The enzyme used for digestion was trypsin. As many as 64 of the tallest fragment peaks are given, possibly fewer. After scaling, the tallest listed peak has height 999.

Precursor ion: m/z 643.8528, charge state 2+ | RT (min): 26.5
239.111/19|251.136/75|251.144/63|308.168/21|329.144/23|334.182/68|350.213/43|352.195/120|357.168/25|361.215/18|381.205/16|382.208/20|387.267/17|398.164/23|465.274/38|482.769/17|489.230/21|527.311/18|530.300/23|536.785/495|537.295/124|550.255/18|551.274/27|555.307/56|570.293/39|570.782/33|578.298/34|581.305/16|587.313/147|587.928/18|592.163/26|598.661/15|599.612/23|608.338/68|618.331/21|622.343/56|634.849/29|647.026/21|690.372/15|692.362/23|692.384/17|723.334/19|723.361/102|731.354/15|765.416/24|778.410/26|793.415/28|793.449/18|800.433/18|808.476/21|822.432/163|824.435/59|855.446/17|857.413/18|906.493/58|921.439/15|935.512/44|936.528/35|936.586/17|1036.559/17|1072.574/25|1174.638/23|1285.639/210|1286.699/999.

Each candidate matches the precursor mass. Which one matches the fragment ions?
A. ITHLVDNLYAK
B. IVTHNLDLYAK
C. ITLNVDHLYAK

ITHLVDNLYAK, option A.

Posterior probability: 0.99
Interpreted peaks: int VDN = 329.144, b3-H2O = 334.182, b3 = 352.195, y3 = 381.205, b4 = 465.274, y9++ = 536.785, y10-H2O++ = 578.298, y10++ = 587.313, y5 = 608.338, parent-H2O++ = 634.849, y6 = 723.361, a7 = 765.416, b7 = 793.415, y7 = 822.432, b8 = 906.493, y8 = 935.512, y9 = 1072.574, parent = 1286.699